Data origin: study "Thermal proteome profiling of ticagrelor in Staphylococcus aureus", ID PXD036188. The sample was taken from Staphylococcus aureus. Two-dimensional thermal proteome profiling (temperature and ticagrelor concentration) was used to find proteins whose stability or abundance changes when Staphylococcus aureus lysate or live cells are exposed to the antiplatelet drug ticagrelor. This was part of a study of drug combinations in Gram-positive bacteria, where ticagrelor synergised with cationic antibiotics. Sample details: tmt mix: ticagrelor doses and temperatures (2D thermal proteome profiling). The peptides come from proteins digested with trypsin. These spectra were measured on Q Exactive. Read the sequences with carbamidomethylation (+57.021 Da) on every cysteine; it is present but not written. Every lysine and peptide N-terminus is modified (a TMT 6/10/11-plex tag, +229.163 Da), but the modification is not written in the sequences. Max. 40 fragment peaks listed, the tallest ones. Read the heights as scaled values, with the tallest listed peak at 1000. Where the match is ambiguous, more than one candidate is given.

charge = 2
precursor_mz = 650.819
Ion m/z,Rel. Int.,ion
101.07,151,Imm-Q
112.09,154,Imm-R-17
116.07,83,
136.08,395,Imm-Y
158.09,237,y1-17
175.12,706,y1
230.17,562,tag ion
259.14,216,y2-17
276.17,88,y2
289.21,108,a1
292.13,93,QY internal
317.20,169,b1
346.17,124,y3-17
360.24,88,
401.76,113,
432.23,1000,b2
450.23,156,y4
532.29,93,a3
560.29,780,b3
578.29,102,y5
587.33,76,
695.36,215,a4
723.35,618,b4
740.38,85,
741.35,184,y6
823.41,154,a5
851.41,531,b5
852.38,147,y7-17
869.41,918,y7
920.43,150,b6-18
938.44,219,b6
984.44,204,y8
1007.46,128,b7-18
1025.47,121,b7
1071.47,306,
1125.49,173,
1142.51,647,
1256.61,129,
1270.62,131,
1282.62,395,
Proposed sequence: SDQYQSSTR - almost certain
Modified residues: only the fixed ones
Share of listed intensity explained: 80%
Bonds covered: 8 of 8
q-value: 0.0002
Order not shown by the fragments: none